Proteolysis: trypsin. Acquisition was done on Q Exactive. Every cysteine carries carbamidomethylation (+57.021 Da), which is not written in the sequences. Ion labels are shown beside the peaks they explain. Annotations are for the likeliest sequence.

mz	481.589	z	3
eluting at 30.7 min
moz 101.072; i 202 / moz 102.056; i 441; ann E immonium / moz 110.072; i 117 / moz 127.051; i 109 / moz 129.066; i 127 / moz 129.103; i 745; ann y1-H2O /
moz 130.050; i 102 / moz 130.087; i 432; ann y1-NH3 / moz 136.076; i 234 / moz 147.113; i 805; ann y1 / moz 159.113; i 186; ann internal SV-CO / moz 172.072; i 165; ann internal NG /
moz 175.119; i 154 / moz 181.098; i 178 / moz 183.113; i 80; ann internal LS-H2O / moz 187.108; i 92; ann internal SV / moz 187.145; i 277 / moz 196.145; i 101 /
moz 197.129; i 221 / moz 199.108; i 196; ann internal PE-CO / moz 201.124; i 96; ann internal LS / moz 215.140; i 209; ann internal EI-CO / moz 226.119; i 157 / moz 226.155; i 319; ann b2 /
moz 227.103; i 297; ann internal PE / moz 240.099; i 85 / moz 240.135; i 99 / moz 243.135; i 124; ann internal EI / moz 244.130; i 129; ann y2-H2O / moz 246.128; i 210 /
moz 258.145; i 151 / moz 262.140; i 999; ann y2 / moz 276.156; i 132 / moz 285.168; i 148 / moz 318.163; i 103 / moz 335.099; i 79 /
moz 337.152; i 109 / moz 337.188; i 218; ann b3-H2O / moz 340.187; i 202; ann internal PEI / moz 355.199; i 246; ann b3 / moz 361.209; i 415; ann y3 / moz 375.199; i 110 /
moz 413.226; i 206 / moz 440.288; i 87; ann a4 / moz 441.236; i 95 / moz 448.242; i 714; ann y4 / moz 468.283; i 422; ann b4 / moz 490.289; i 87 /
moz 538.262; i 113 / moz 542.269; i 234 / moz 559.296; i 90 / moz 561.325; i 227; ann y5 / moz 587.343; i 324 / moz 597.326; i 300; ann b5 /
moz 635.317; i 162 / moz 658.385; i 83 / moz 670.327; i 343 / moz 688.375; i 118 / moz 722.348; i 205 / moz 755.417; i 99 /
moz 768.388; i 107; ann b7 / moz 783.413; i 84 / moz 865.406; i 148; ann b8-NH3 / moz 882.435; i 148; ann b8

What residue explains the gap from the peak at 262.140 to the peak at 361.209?
Subtraction gives 99.069, which matches the residue mass of valine (V) (99.068).

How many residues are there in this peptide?
It contains 13 residues.

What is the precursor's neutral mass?
From (m/z − 1.00728) × 3 we get 1441.745 Da.

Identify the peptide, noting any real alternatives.
KPEIENGNLSVDK (near certain)